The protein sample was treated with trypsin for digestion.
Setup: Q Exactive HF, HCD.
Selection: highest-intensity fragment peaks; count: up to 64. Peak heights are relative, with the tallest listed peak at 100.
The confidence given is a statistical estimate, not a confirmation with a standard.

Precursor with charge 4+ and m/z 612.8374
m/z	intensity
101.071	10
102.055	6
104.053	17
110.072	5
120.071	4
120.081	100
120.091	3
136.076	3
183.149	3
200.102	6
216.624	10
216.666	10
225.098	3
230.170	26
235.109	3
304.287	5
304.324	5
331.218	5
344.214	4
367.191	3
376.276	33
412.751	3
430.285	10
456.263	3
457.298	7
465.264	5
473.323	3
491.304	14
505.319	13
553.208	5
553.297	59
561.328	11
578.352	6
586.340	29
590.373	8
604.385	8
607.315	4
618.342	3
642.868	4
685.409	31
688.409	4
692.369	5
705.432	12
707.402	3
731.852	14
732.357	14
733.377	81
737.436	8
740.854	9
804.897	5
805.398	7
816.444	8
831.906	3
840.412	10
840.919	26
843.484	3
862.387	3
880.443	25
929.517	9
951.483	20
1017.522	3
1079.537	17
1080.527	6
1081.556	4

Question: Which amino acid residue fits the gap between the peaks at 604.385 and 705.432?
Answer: Difference 101.047, in line with threonine (T) (residue mass 101.048).

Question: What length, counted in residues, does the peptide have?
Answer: The peptide has 17 residues.

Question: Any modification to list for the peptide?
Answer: Yes, the peptide has a TMT 6/10/11-plex tag on the N-terminus and a TMT 6/10/11-plex tag on K17.

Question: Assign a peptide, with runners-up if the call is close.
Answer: (+229.16)-NIEVMNSFELLSHTVEK(+229.16) - very high

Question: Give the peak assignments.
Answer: 102.055 is immonium E, 104.053 is immonium M, 110.072 is immonium H, 120.081 is immonium F, 230.170 is tag ion, 344.214 is b1, 376.276 is y1, 412.751 is y5-H2O++, 456.263 is y6-H2O++, 457.298 is b2, 465.264 is y6++, 505.319 is y2, 578.352 is y8++, 586.340 is b3, 604.385 is y3, 642.868 is y9++, 685.409 is b4, 688.409 is y4-NH3, 705.432 is y4, 707.402 is y10-H2O++, 816.444 is b5, 929.517 is y6, 1017.522 is b7

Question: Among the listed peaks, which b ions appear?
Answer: b1, b2, b3, b4, b5 and b7.

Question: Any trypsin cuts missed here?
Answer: Zero missed sites.

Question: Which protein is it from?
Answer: COP9 signalosome complex subunit 6 (Cops6, A0ABK0LM17), residues 126 to 142 (shared; other genes: 1).

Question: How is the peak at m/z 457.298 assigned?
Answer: At m/z 457.298: b2, corresponding to the first 2 residues (NI), charge 1+.